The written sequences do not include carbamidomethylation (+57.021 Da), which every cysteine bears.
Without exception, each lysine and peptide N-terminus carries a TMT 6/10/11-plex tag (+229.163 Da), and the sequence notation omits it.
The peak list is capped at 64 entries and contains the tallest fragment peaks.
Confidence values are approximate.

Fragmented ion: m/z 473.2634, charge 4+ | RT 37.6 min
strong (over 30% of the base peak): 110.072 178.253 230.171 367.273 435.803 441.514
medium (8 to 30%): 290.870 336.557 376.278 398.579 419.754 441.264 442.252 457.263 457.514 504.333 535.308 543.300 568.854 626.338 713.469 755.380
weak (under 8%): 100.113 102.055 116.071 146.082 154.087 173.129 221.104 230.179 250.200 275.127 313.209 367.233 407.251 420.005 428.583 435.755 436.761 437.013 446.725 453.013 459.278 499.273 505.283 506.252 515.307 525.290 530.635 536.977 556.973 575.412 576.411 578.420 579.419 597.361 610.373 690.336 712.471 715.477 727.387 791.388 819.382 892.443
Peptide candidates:
1) M(ox)ETM(ox)EHHKK (prob. 99%)
Formula: C72[13C]12H139N18[15N]3O23S2
Theoretical neutral mass: 1889.0108 Da
Precursor mass error: +7.2 ppm
Cleavages seen: 8 of 8
Protein match: Abortive infection protein (Dhaf_3241, B8G1K7)
Protein positions: 1-9
Species: Desulfitobacterium hafniense
Stretches of unproven order: none
Annotated peaks: 435.803 (y3++), 110.072 (imm. H), 367.273 (y2++), 230.171 (cleaved tag), 376.278 (y1+), 504.333 (y4++), 290.870 (y3+++), 336.557 (y4+++), 457.263 (p-CH4SO++++), 442.252 (b2-CH4SO+), 457.514 (p-CH4SO++++ isotope), 543.300 (b3-CH4SO+), 568.854 (y5++), 819.382 (b5-CH4SO+), 102.055 (imm. E), 690.336 (b4-CH4SO+), 506.252 (b2+), 505.283 (y8+++), 428.583 (y6+++)

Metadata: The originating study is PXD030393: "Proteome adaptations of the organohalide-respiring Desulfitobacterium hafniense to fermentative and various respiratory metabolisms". This one is from Desulfitobacterium hafniense DCB-2. The sample was digested using trypsin. Setup: Orbitrap Fusion Lumos, HCD.